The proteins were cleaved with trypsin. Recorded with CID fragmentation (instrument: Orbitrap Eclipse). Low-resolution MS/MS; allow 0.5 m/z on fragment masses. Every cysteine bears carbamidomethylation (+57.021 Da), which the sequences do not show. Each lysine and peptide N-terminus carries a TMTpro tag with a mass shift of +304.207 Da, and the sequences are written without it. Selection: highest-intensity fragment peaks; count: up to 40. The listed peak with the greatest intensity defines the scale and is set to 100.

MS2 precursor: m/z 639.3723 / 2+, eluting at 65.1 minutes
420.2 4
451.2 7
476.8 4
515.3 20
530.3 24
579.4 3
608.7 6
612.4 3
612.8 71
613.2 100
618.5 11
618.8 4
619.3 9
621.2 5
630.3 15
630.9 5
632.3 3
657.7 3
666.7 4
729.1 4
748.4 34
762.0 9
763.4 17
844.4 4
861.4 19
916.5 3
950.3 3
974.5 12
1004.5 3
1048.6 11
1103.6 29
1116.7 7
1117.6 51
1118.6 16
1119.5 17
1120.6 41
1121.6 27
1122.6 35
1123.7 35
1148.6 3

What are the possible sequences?
GGSLELIER
Chance of being right: 0.99
Close rivals: none found

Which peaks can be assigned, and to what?
748.4 (b5), 1103.6 (b8), 530.3 (y4), 861.4 (b6), 630.3 (precursor-H2O++), 974.5 (b7), 619.3 (b4), 844.4 (b6-NH3), 916.5 (y8)

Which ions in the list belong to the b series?
b4, b5, b6, b7 and b8.